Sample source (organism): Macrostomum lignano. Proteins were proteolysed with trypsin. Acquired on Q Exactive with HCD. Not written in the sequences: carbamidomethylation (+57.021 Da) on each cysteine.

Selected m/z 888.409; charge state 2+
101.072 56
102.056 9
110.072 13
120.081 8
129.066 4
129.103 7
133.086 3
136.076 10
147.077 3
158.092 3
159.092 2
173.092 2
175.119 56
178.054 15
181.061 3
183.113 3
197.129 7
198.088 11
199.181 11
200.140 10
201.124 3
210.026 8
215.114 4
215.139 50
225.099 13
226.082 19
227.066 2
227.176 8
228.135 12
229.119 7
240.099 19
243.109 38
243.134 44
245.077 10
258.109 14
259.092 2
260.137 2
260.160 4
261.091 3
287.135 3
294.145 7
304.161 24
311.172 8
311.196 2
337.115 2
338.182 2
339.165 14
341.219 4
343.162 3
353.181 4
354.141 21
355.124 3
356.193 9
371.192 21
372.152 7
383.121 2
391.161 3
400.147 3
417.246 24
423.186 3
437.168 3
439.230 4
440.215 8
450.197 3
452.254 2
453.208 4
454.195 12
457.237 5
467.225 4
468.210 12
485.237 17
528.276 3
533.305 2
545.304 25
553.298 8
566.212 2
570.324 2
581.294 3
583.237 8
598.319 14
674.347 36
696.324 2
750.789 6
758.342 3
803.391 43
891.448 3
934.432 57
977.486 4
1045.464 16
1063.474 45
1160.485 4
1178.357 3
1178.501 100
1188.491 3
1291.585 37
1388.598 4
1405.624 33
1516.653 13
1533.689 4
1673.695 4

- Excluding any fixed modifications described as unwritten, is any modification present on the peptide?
  No, there is none to report.

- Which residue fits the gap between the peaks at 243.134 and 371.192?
  A difference of 128.058 is observed; it matches glutamine (Q), residue mass 128.059.

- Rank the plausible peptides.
  - LEQNLDEMEEQLER | confident

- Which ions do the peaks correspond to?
  m/z 1178.501: y9
m/z 934.432: y7
m/z 175.119: y1
m/z 101.072: immonium Q
m/z 215.139: a2
m/z 1063.474: y8
m/z 243.134: b2
m/z 803.391: y6
m/z 243.109: QN internal
m/z 1291.585: y10
m/z 674.347: y5
m/z 1405.624: y11
m/z 545.304: y4
m/z 417.246: y3
m/z 304.161: y2
m/z 354.141: EQN-H2O internal
m/z 371.192: b3
m/z 240.099: EQ-H2O internal
m/z 485.237: b4
m/z 1045.464: y8-H2O
m/z 598.319: b5
m/z 258.109: EQ internal
m/z 1516.653: y12-NH3
m/z 228.135: NL internal
m/z 468.210: b4-NH3
m/z 200.140: NL-CO internal
m/z 245.077: DE internal
m/z 102.056: immonium E
m/z 356.193: QNL internal
m/z 372.152: EQN internal
m/z 229.119: LD internal
m/z 1388.598: y11-NH3
m/z 1160.485: y9-H2O
m/z 467.225: b4-H2O
m/z 215.114: QN-CO internal
m/z 1533.689: y12
m/z 353.181: b3-H2O
m/z 581.294: b5-NH3
m/z 201.124: LD-CO internal
m/z 261.091: EM internal
m/z 287.135: y2-NH3
m/z 528.276: y4-NH3
m/z 343.162: NLD internal
m/z 158.092: y1-NH3
m/z 758.342: y12-H2O 2+
m/z 570.324: a5
m/z 227.066: DE-H2O internal
m/z 259.092: EE internal
m/z 696.324: b6-NH3